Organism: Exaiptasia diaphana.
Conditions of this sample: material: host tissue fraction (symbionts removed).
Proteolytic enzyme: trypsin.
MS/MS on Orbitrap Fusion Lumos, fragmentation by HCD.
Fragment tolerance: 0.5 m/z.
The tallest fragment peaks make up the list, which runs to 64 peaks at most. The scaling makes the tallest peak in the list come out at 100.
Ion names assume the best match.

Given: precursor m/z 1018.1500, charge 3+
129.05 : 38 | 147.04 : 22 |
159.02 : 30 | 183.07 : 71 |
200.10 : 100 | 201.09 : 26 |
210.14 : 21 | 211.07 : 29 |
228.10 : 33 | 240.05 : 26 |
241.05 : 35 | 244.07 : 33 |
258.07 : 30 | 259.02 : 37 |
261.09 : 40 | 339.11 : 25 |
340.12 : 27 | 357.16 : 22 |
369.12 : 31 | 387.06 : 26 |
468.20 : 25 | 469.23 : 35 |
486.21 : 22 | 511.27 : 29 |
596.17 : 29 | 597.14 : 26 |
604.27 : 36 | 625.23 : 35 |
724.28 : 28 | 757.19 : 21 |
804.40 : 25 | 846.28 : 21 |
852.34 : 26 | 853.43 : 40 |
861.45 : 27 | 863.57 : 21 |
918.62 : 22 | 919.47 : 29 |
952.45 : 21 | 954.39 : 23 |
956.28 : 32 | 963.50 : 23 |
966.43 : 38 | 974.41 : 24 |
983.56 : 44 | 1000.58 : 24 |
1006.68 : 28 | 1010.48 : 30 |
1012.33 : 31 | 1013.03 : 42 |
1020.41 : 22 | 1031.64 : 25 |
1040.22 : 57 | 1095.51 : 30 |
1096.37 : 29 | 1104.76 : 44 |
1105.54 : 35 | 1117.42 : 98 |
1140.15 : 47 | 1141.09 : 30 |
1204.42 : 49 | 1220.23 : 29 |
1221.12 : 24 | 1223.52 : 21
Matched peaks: 200.10 a2+, 1040.22 y17++, 1140.15 y19++, 1104.76 y18++, 983.56 y16++, 261.09 y2+, 966.43 y8+, 129.05 y1-H2O+, 625.23 y5+, 228.10 b2+, 956.28 b8-H2O+, 1012.33 precursor-H2O+++, 211.07 b2-NH3+, 596.17 b5-H2O+, 1220.23 y20++, 511.27 y4+, 724.28 y6+, 340.12 b3-NH3+, 861.45 y14++, 852.34 y7+, 468.20 b4-H2O+, 339.11 b3-H2O+, 974.41 b8+, 357.16 b3+ or y3-NH3+, 486.21 b4+, 147.04 y1+, 1223.52 y10+, 210.14 b2-H2O+, 757.19 b6-NH3+
Proposed peptides:
1) QVEEQC[+57.0215]AELEDQLQEEQNKVNHLNK - 99%
Elemental formula: C125H202N38O49S
Monoisotopic mass: 3051.4204 Da
Mass error: +2.6 ppm
Share of listed intensity explained: 46%
Bond coverage: 16 of 24
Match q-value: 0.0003
Measured neutral mass: 3051.428 Da